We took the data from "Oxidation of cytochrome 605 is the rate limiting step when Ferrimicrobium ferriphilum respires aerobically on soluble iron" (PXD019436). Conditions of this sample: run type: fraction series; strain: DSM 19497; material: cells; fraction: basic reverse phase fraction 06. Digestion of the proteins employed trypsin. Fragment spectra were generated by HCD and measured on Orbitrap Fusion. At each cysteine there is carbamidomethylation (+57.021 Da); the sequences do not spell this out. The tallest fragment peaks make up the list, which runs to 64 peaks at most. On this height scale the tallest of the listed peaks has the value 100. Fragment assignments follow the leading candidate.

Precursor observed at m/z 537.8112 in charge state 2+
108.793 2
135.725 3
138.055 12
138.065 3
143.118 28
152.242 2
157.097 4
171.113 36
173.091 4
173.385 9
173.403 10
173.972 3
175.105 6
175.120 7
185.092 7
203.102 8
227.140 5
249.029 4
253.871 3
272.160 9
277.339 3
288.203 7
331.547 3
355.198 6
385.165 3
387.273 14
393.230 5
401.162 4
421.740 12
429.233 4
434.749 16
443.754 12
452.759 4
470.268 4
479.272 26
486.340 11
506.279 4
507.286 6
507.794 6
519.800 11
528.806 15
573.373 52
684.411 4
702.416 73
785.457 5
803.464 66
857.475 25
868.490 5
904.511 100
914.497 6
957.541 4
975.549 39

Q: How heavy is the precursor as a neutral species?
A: 1073.608 Da, found by subtracting 1.00728 from the m/z and multiplying the difference by 2.

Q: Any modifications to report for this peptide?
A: No, there is none to report.

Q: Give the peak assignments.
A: a2 143.12 | b2 171.11 | int AT 173.09 | y1 175.12 | int TT-H2O 185.09 | int TT 203.10 | b3 272.16 | y2 288.20 | b4-H2O 355.20 | y3 387.27 | y7-H2O++ 393.23 | y8-H2O++ 443.75 | y8++ 452.76 | y9-H2O++ 479.27 | y4 486.34 | parent-H2O++ 528.81 | y5 573.37 | y6-H2O 684.41 | y6 702.42 | y7-H2O 785.46 | y7 803.46 | y8 904.51 | y9-H2O 957.54 | y9 975.55

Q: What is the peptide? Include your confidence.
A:
  VATTESVVIR [secure]

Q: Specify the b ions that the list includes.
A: b2 and b3.

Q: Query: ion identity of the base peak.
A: Ion: y8. m/z: 904.511. Corresponds to the last 8 residues (TTESVVIR), charge 1+.

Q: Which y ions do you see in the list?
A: y1, y2, y3, y4, y5, y6, y7, y8 and y9.

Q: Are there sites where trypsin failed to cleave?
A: Zero missed sites.